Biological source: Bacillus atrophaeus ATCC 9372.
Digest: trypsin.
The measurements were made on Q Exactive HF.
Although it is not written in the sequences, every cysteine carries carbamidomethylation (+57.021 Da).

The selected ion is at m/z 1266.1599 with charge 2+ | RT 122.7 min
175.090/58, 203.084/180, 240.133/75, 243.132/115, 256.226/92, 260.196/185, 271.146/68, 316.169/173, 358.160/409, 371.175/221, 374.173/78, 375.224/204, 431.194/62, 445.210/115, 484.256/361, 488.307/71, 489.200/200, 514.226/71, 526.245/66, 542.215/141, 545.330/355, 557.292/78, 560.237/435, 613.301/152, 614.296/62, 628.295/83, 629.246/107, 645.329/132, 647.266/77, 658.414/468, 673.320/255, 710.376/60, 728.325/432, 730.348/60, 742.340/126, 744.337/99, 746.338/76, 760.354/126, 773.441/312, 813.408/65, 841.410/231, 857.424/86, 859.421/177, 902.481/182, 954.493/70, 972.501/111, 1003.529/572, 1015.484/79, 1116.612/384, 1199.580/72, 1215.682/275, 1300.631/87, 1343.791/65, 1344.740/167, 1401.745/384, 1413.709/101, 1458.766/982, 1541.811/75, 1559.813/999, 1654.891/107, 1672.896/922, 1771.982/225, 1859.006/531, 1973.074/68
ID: AMLEDISVLTGGEVITEDLGLDLK
Posterior probability: 0.99
Lower-ranked matches: none close
Modified residues: none; Molecular formula: C110H187N25O40S; Calculated mass: 2530.3088 Da; Precursor error: -1.4 ppm; Backbone bonds with an ion: 20 of 23; Taxon: Bacillus atrophaeus
Identified fragments: 175.090 [a2] | 203.084 [b2] | 243.132 [internal LE] | 260.196 [y2] | 316.169 [b3] | 358.160 [internal LED] | 374.173 [internal MLE] | 375.224 [y3] | 445.210 [b4] | 488.307 [y4] | 489.200 [internal MLED] | 545.330 [y5] | 560.237 [b5] | 645.329 [a6] | 658.414 [y6] | 673.320 [b6] | 742.340 [b7-H2O] | 760.354 [b7] | 773.441 [y7] | 841.410 [b8-H2O] | 859.421 [b8] | 902.481 [y8] | 954.493 [b9-H2O] | 972.501 [b9] | 1003.529 [y9] | 1116.612 [y10] | 1215.682 [y11] | 1401.745 [y13] | 1458.766 [y14] | 1541.811 [y15-H2O] | 1559.813 [y15] | 1654.891 [y16-H2O] | 1672.896 [y16] | 1859.006 [y18]